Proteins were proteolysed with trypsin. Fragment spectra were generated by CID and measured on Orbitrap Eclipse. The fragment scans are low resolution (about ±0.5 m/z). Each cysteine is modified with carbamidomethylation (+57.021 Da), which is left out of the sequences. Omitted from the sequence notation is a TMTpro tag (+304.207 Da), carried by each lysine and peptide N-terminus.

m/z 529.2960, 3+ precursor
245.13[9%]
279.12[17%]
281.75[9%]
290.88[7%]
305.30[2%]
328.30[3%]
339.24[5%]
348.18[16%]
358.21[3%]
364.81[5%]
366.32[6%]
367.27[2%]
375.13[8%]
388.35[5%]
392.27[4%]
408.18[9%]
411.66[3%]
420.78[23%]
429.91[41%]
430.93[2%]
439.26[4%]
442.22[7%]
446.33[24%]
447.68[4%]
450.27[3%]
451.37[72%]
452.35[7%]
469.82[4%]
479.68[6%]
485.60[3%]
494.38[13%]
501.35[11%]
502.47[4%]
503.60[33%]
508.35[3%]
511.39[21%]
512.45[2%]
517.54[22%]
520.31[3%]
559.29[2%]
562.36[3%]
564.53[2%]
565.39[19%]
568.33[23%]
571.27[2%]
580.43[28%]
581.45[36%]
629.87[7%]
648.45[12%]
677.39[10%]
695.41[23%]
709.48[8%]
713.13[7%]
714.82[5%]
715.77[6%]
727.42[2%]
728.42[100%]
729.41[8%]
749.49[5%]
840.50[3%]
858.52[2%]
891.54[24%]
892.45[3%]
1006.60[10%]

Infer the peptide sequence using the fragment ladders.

Charge 3+ and m/z 529.2960 put the neutral mass of the precursor at 1584.866 Da.

From a start of water plus a proton (19.018), the y ions read from the C-terminal end:
y1 451.37: +432.35 = K(+304.21)
y2 580.43: +129.06 = E
y3 695.41: +114.98 = D
y4 858.52: +163.11 = Y
Difference between MH+ and the last y ion: 727.35 = residues left unassigned

With a proton (1.007) as the starting point, the b ladder from the N-terminus reads:
b2 565.39: +564.38 = tentatively E + M, or F + L/I, or L/I + M(+15.99), or P + Y, after taking off the terminal +304.21, order unknown
b3 728.42: +163.03 = Y
b4 891.54: +163.12 = Y
b5 1006.60: +115.06 = D
From: last b ion; to: whole peptide (MH+ - H2O); difference: 561.26 = tentatively E + K(+304.21), order unknown

What the steps support is [564.38]YYDEK; they leave the rest open.

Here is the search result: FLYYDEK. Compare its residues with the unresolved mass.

564.38 Da is (tmtpro)-FL, whose residues add up to 564.360.
Its calculated mass is 1584.868 Da, and the precursor gives 1584.866.

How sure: 0.99
Peak identities: 451.37 = y1; 580.43 = y2; 695.41 = y3; 348.18 = y3²⁺; 858.52 = y4; 429.91 = y4²⁺; 511.39 = y5²⁺; 565.39 = b2; 728.42 = b3; 891.54 = b4; 446.33 = b4²⁺; 1006.60 = b5; 503.60 = b5²⁺; 562.36 = y2-H2O; 677.39 = y3-H2O; 840.50 = y4-H2O; 420.78 = y4-H2O²⁺; 729.41 = b3 isotope; 892.45 = b4 isotope